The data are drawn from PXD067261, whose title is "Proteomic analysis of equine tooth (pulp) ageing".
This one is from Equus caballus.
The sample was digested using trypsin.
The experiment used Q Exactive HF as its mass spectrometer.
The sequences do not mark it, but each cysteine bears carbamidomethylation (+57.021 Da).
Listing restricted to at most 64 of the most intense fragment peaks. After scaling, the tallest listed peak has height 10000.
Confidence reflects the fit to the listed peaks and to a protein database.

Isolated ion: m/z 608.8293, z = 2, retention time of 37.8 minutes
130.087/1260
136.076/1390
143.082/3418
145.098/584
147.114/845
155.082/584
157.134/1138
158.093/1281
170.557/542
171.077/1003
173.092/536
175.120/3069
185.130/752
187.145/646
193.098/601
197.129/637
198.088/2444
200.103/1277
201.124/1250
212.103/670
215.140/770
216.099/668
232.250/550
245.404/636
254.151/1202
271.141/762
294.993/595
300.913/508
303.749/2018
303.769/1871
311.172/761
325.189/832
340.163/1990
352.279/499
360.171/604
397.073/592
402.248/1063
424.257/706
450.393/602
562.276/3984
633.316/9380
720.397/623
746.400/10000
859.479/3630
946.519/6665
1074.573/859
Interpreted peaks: b(2) = 143.082 | internal LA-CO = 157.134 | y(1)-NH3 = 158.093 | y(1) = 175.120 | internal LA = 185.130 | internal QS-H2O = 198.088 | internal AQ = 200.103 | internal SL = 201.124 | internal QS = 216.099 | b(3) = 271.141 | b(4)-H2O = 340.163 | y(4) = 402.248 | y(5) = 562.276 | y(6) = 633.316 | y(7) = 746.400 | y(8) = 859.479 | y(9) = 946.519 | y(10) = 1074.573
Match: AAQSLLACGVAR
Posterior probability: 99%
Mods: only the fixed ones
Molecular formula: C50H89N17O16S
Monoisotopic mass: 1215.6394 Da
Precursor error: +3.8 ppm
Backbone bonds with an ion: 8 of 11
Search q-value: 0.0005
Observed mass: 1215.644 Da
Residues the ladder does not order: G9-A11